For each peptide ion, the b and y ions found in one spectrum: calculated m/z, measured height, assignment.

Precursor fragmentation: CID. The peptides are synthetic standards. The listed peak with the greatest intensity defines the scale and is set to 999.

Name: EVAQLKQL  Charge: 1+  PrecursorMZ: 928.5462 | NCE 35
	797.452,999 b7
	541.298,460 b5
	700.435,360 y6
	388.255,200 y3
	669.393,200 b6
	501.340,190 y4
	428.214,130 b4
	629.398,80 y5
	799.504,50 y7

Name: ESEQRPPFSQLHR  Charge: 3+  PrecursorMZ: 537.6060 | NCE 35
	491.267,999 y8++
	569.317,824 y9++
	640.353,699 y5
	633.347,624 y10++
	697.868,375 y11++
	425.262,300 y3
	312.178,225 y2
	320.680,225 y5++
	553.320,225 y4
	175.119,75 y1
	529.749,75 b9++
	593.778,75 b10++
	718.849,75 b12++
	787.421,75 y6
	217.082,50 b2
	741.384,50 y12++
	884.474,50 y7
	213.135,25 y3++
	277.164,25 y4++
	346.124,25 b3
	442.741,25 y7++
	981.526,25 y8

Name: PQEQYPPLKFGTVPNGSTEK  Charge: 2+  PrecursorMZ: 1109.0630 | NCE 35
	1571.843,999 y15
	732.352,979 y7
	1485.774,619 b13
	646.283,300 b5
	840.389,280 b7
	1081.568,270 b9
	1136.558,230 y11
	953.473,200 b8
	989.490,200 y10
	1264.653,150 y12
	996.507,130 y18++
	786.425,120 y15++
	831.421,120 y8
	1474.790,100 y14
	1734.906,100 y16
	867.957,90 y16++
	931.986,90 y17++
	483.220,80 b4
	355.161,70 b3
	932.468,70 y9
	1060.537,70 y19++
	1228.636,70 b10
	1386.705,70 b12
	743.336,60 b6
	521.257,50 y5
	1036.010,50 b19++
	971.489,40 b18++
	464.235,30 y4
	568.783,30 y11++
	848.938,30 b15++
	920.965,30 b17++
	1377.737,30 y13
	1696.869,30 b15
	614.822,20 b10++
	737.899,20 y14++
	1285.658,20 b11
	1840.923,20 b17
	1992.007,20 y18
	377.203,10 y3
	632.830,10 y12++
	635.299,10 y6
	1753.891,10 b16

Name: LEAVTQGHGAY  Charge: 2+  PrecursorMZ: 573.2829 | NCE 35
	733.326,999 y7
	903.432,919 y9
	243.134,529 b2
	314.171,440 b3
	482.746,440 b10++
	964.485,310 b10
	832.395,300 y8
	504.220,270 y5
	413.239,230 b4
	632.279,140 y6
	182.081,120 y1
	642.346,100 b6
	452.220,80 y9++
	514.287,80 b5
	447.199,70 y4
	836.426,60 b8
	1032.474,40 y10
	310.140,30 y3
	367.167,30 y7++
	516.741,30 y10++
	418.717,20 b8++
	699.367,20 b7
	893.448,20 b9

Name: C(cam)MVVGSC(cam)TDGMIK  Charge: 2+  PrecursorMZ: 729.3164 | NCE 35
	968.418,999 y9
	1067.396,719 b10
	391.147,569 b3
	1166.554,260 y11
	490.215,210 b4
	911.396,200 y8
	292.078,160 b2
	824.364,100 y7
	448.259,90 y4
	664.333,90 y6
	1311.520,70 b12
	1198.436,60 b11
	547.237,50 b5
	634.269,50 b6
	1010.374,50 b9
	563.286,30 y5
	260.197,20 y2
	583.781,20 y11++
	649.301,20 y12++
	794.299,20 b7
	895.347,20 b8
	456.202,10 y8++

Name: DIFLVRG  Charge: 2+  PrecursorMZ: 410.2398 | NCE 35
	591.361,999 y5
	229.118,390 b2
	331.209,190 y3
	444.293,190 y4
	372.724,150 b6++
	376.187,120 b3
	489.271,100 b4
	296.184,80 y5++
	232.140,40 y2
	588.339,30 b5

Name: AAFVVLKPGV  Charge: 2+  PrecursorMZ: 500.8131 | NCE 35
	612.408,999 y6
	601.371,879 b6
	513.340,779 y5
	400.255,749 y4
	429.776,529 y8++
	488.287,529 b5
	272.160,519 y3
	729.466,519 b7
	389.218,470 b4
	711.476,280 y7
	290.150,190 b3
	858.545,70 y8
	465.295,60 y9++
	413.763,30 b8++
	442.274,20 b9++

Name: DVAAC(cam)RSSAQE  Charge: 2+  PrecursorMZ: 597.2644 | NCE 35
	490.217,999 y9++
	523.738,597 b10++
	918.410,358 b9
	837.352,313 y7
	908.389,224 y8
	979.426,224 y9
	847.373,194 b8
	286.140,149 b3
	454.698,149 y8++
	539.751,149 y10++
	1046.468,149 b10
	673.309,134 b6
	215.103,119 b2
	357.177,119 b4
	760.341,119 b7
	276.119,104 y2
	677.321,104 y6
	521.220,89 y5
	347.156,75 y3
	434.188,75 y4
	517.208,75 b5
	459.709,60 b9++